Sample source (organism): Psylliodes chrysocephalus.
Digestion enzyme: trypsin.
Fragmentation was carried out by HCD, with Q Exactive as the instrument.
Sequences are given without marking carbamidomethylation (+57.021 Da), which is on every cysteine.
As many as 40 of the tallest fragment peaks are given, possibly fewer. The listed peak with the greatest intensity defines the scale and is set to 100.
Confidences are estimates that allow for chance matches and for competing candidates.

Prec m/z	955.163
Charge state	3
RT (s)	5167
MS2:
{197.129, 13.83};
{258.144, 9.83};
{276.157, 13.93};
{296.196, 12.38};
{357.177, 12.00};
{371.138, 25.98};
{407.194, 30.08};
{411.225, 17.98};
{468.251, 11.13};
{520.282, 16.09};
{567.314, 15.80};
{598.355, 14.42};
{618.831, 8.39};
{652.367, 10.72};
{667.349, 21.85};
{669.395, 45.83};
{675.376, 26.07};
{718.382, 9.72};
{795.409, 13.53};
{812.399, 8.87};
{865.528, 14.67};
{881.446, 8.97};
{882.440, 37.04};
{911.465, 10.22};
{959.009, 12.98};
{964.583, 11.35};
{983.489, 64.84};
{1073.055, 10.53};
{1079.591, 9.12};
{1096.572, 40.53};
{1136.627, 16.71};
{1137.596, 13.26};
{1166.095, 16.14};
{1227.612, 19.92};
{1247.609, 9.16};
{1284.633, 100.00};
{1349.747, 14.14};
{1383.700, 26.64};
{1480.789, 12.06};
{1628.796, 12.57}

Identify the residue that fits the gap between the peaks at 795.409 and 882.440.
A difference of 87.031 is observed; it matches serine (S), residue mass 87.032.

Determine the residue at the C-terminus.
K, lysine.

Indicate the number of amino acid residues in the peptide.
The peptide is 27 residues long.

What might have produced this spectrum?
AKLDQIPVVDGVGGMVGMLTSQFLMEK - 0.99

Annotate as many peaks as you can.
  1284.633 y11
  983.489 y8
  669.395 b6
  1096.572 y9
  882.440 y7
  407.194 y3
  1383.700 y12
  675.376 b14^2+
  667.349 y5
  1227.612 y10
  411.225 b4-NH3
  1136.627 b11
  520.282 y4
  567.314 internal PVVDGV
  1349.747 b14
  276.157 y2
  197.129 internal PV
  795.409 y6
  1628.796 y15
  296.196 b3-NH3
  1480.789 b15
  357.177 internal LDQ
  964.583 b9
  652.367 b6-NH3
  258.144 y2-H2O